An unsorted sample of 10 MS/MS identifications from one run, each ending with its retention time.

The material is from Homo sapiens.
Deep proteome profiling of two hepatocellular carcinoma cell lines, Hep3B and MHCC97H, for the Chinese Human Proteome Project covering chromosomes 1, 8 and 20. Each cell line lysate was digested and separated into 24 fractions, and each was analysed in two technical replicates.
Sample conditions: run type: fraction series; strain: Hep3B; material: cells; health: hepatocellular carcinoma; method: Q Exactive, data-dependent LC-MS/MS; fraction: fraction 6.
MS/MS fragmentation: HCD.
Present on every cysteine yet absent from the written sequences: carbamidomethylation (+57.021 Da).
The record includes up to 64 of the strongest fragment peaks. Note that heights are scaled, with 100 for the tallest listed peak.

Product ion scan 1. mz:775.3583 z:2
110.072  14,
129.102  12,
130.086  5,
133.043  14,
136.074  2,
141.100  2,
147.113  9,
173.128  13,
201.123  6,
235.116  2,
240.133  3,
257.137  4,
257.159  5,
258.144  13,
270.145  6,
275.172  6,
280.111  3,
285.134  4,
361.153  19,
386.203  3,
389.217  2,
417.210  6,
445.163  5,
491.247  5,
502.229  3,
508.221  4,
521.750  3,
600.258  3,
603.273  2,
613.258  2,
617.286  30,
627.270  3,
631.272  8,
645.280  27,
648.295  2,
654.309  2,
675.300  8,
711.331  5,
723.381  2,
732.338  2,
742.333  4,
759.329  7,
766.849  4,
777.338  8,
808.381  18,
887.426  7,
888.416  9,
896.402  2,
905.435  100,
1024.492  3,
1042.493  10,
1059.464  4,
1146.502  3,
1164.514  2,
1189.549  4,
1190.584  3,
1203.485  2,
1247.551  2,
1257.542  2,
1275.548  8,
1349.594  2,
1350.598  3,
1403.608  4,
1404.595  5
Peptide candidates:
1) SLCFHPPGYSEQK (0.99)
Matched peaks:
110.072: immonium H
129.102: y1-18
130.086: y1-17
133.043: immonium C(cam)
136.074: immonium Y
147.113: y1
173.128: a2
201.123: b2
235.116: internal-HP
257.159: y2-18
258.144: y2-17
275.172: y2
285.134: internal-FH
361.153: b3
386.203: y3-18
445.163: internal-CFH
491.247: y4
502.229: internal-PPGYS
508.221: b4
521.750: y9^2
617.286: a5
627.270: b5-18
631.272: internal-PPGYSE
645.280: b5
654.309: y5
675.300: y11^2
711.331: y6
742.333: b6
766.849: parent-17^2
808.381: y7
887.426: y8-18
888.416: y8-17
896.402: b8
905.435: y8
1024.492: y9-18
1042.493: y9
1059.464: b9
1146.502: b10
1247.551: a11
1257.542: b11-18
1275.548: b11
1349.594: y11
1350.598: y11 isotope
1403.608: b12
Eluted at 23.2 min

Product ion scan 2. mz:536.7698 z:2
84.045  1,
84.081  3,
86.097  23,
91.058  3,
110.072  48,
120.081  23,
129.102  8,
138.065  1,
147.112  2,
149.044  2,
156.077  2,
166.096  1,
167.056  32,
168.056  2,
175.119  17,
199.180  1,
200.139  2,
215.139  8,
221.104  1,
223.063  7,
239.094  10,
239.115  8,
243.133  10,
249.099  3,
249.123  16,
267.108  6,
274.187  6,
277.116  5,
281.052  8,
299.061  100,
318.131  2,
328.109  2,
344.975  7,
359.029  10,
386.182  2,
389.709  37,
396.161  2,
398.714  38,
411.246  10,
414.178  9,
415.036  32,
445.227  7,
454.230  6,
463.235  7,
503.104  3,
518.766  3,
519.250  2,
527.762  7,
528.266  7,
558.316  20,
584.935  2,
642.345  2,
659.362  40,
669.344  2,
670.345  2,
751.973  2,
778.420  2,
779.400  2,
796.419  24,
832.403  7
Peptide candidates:
1) FEHTFHVR (0.99)
Matched peaks:
84.045: immonium E-18
110.072: immonium H
120.081: immonium F
175.119: y1
221.104: internal-HT-18
239.115: internal-HT
249.099: internal-EH-18
249.123: a2
267.108: internal-EH
274.187: y2
277.116: b2
386.182: a3
389.709: y6-18^2
398.714: y6^2
411.246: y3
414.178: b3
454.230: y7-18^2
463.235: y7^2
527.762: parent-18^2
528.266: parent-18^2 isotope
558.316: y4
659.362: y5
779.400: y6-17
796.419: y6
Eluted at 15.5 min

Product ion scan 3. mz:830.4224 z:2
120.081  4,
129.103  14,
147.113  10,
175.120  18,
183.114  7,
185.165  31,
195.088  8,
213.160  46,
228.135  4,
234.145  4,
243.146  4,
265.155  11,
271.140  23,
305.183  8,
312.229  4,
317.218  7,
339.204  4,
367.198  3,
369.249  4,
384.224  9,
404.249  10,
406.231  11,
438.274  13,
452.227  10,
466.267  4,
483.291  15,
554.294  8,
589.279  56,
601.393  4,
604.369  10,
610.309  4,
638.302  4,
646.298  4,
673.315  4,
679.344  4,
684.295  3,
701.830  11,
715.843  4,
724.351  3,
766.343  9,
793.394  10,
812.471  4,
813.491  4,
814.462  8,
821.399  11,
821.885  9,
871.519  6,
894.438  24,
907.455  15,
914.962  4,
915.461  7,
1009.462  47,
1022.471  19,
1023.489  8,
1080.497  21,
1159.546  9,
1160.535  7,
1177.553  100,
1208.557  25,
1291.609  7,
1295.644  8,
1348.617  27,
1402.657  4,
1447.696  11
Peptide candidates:
1) IVVGNPAN(deam)TNCLTASK (0.99)
Matched peaks:
129.103: y1-18
147.113: y1
185.165: a2
213.160: b2
234.145: y2
271.140: internal-VGN
305.183: y3
312.229: b3
369.249: b4
406.231: y4
466.267: b5-17
483.291: b5
589.279: y11^2
646.298: y12^2
679.344: y6
715.843: y14-17^2
724.351: y14^2
793.394: y7
894.438: y8
1009.462: y9
1080.497: y10
1159.546: y11-18
1160.535: y11-17
1177.553: y11
1291.609: y12
1348.617: y13
1447.696: y14
Eluted at 23.6 min

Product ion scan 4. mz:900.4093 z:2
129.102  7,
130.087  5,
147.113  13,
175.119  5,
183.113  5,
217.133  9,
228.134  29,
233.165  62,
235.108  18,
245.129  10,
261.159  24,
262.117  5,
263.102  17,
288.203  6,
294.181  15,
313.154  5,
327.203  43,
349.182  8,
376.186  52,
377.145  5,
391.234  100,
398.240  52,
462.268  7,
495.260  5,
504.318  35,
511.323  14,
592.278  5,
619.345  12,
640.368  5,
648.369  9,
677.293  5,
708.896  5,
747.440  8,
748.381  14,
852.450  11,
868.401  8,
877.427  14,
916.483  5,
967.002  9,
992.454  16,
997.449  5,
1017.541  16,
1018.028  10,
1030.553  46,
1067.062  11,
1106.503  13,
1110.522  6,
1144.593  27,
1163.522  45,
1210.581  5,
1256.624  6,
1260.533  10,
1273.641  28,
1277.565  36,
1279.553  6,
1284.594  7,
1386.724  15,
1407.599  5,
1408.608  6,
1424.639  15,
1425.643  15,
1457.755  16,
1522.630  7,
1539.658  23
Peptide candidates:
1) LFDFNGNDEEDLPFK (0.99)
Matched peaks:
129.102: y1-18
130.087: y1-17
147.113: y1
217.133: internal-PF-28
233.165: a2
235.108: internal-FD-28
245.129: internal-PF
261.159: b2
262.117: internal-FN
263.102: internal-FD
294.181: y2
376.186: b3
377.145: internal-DFN
391.234: y3
504.318: y4
619.345: y5
677.293: b6-17
748.381: y6
877.427: y7
992.454: y8
1106.503: y9
1163.522: y10
1260.533: y11-17
1277.565: y11
1407.599: y12-17
1408.608: y12-17 isotope
1424.639: y12
1425.643: y12 isotope
1522.630: y13-17
1539.658: y13
Eluted at 43.7 min

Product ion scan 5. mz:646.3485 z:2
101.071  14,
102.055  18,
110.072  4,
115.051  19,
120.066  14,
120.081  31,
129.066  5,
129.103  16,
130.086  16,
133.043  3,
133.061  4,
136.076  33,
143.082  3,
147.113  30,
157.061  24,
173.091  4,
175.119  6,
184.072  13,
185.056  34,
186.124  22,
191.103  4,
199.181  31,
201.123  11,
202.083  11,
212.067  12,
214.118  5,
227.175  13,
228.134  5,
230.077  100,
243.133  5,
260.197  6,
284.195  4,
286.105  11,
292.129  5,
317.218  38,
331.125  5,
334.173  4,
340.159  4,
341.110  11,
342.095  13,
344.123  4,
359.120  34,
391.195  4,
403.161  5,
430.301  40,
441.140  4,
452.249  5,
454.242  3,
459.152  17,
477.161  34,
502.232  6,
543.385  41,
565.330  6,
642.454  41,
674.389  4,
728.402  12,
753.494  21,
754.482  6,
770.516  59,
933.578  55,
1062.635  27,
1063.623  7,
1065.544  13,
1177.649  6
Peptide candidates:
1) NN(deam)EYQVLLGIK (0.95)
2) N(deam)NEYQVLLGIK (0.05)
The site of the modification is ambiguous.
Matched peaks (best match):
101.071: immonium Q
102.055: immonium E
129.103: y1-18
130.086: y1-17
136.076: immonium Y
147.113: y1
199.181: internal-LL-28
202.083: a2
212.067: b2-18
227.175: internal-LL
228.134: internal-QV
230.077: b2
260.197: y2
284.195: internal-LLG
292.129: internal-YQ
317.218: y3
331.125: a3
341.110: b3-18
342.095: b3-17
359.120: b3
391.195: internal-YQV
430.301: y4
543.385: y5
642.454: y6
753.494: y7-17
770.516: y7
933.578: y8
1177.649: y10
Eluted at 41.0 min

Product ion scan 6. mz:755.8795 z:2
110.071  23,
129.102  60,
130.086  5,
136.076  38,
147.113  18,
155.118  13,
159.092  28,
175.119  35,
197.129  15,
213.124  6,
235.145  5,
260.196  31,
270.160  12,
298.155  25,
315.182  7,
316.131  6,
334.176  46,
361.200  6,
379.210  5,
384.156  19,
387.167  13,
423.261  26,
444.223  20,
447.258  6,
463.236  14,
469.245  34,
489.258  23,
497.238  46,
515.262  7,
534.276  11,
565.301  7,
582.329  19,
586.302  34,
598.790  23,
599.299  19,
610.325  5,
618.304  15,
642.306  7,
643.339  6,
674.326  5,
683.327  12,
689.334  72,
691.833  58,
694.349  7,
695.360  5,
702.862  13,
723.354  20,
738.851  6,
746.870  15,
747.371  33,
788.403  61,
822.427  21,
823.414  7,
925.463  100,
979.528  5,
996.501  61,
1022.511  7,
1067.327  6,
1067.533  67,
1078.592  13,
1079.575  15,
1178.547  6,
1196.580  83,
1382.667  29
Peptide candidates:
1) KWEAAHVAEQWR (0.99)
Matched peaks:
110.071: immonium H
159.092: immonium W
175.119: y1
298.155: b2-17
315.182: b2
316.131: internal-WE
361.200: y2
379.210: internal-AAHV
387.167: internal-WEA
444.223: b3
463.236: y7^2
489.258: y3
515.262: b4
534.276: y9^2
586.302: b5
598.790: y10^2
618.304: y4
683.327: y11-17^2
689.334: y5
691.833: y11^2
695.360: a6
723.354: b6
746.870: parent-18^2
747.371: parent-17^2
788.403: y6
822.427: b7
925.463: y7
996.501: y8
1022.511: b9
1067.533: y9
1196.580: y10
1382.667: y11
Eluted at 21.8 min

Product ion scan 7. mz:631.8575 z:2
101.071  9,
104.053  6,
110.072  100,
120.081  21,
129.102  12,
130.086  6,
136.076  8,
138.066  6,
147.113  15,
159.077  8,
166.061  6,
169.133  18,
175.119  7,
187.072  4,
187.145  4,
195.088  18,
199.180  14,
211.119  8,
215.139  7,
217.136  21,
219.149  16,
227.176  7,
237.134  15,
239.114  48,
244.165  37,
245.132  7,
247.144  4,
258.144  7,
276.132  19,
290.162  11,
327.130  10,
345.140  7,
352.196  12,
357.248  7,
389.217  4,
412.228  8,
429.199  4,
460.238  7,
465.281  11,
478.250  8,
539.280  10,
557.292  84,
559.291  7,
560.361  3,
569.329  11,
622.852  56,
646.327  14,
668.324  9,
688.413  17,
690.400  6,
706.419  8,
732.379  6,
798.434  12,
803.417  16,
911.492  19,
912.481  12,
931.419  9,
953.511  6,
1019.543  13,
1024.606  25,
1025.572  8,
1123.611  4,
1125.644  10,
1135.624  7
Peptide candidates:
1) HTLILQPPSEK (0.99)
Matched peaks:
101.071: immonium Q
110.072: immonium H
129.102: y1-18
130.086: y1-17
147.113: y1
187.145: internal-TL-28
199.180: internal-LI-28
211.119: a2
215.139: internal-TL
227.176: internal-LI
239.114: b2
258.144: y2-18
352.196: b3
460.238: y4
465.281: b4
539.280: y5-18
557.292: y5
560.361: b5-18
622.852: parent-18^2
668.324: y6-17
688.413: b6-18
706.419: b6
798.434: y7
1024.606: y9
1125.644: y10
Eluted at 20.6 min

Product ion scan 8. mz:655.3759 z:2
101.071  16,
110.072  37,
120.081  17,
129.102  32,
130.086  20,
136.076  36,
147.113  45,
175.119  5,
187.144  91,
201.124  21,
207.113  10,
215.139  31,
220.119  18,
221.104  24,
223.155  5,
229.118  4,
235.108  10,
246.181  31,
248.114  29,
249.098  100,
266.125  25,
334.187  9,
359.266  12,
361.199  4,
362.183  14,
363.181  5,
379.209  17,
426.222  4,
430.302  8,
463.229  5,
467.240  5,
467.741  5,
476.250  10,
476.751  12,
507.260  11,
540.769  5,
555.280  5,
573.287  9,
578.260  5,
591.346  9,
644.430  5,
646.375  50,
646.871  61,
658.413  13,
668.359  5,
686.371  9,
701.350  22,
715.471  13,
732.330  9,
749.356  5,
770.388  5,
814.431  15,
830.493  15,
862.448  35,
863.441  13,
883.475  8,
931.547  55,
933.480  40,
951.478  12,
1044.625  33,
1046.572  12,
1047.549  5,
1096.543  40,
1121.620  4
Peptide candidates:
1) QHITDATLAIVK (0.99)
Matched peaks:
101.071: a1
110.072: immonium H
129.102: y1-18
130.086: y1-17
147.113: y1
187.144: internal-IT-28
215.139: internal-IT
246.181: y2
248.114: b2-18
249.098: b2-17
266.125: b2
359.266: y3
361.199: b3-18
362.183: b3-17
379.209: b3
430.302: y4
463.229: b4-17
467.240: b9-18^2
467.741: b9-17^2
476.250: b9^2
578.260: b5-17
591.346: y11^2
644.430: y6
646.375: parent-18^2
646.871: parent-17^2
715.471: y7
749.356: b7-18
830.493: y8
862.448: b8-18
931.547: y9
933.480: b9-18
951.478: b9
1044.625: y10
1046.572: b10-18
1047.549: b10-17
Eluted at 24.3 min

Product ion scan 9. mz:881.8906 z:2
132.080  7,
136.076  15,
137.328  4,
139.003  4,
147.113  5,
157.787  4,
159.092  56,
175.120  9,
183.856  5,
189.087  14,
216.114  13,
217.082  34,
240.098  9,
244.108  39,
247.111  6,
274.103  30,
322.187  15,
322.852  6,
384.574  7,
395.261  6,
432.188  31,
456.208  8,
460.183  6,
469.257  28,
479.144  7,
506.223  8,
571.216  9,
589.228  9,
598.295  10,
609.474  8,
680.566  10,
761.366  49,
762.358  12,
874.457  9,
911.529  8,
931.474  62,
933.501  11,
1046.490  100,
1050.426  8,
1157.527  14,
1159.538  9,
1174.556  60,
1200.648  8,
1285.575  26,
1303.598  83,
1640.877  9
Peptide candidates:
1) SEGWEQN(deam)GLYEFFR (0.99)
Matched peaks:
136.076: immonium Y
159.092: immonium W
175.120: y1
189.087: a2
216.114: internal-GW-28
217.082: b2
244.108: internal-GW
274.103: b3
322.187: y2
432.188: a4
460.183: b4
469.257: y3
571.216: b5-18
589.228: b5
598.295: y4
761.366: y5
874.457: y6
931.474: y7
1046.490: y8
1157.527: y9-17
1174.556: y9
1285.575: y10-18
1303.598: y10
Eluted at 48.4 min

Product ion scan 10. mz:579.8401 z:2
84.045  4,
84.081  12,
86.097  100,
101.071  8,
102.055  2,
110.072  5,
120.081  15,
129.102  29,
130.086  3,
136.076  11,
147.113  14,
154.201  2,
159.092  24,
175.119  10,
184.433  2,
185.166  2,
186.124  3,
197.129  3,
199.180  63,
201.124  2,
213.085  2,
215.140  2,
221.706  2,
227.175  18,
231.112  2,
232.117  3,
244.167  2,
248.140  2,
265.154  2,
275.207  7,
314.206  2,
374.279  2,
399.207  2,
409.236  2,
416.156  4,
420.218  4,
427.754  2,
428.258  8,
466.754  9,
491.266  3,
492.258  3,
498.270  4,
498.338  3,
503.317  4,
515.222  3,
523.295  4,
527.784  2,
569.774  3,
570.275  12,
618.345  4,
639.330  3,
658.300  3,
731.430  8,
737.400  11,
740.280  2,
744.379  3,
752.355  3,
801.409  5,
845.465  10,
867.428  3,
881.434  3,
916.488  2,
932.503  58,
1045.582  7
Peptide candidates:
1) LLSNLDEVKK (0.99)
Matched peaks:
84.045: immonium E-18
84.081: immonium K-17
86.097: immonium L/I
102.055: immonium E
129.102: y1-18
130.086: y1-17
147.113: y1
199.180: a2
201.124: internal-LS
227.175: b2
275.207: y2
314.206: b3
374.279: y3
466.754: y8^2
498.270: b9-17^2
503.317: y4
523.295: y9^2
618.345: y5
639.330: b6-17
731.430: y6
845.465: y7
932.503: y8
1045.582: y9
Eluted at 19.4 min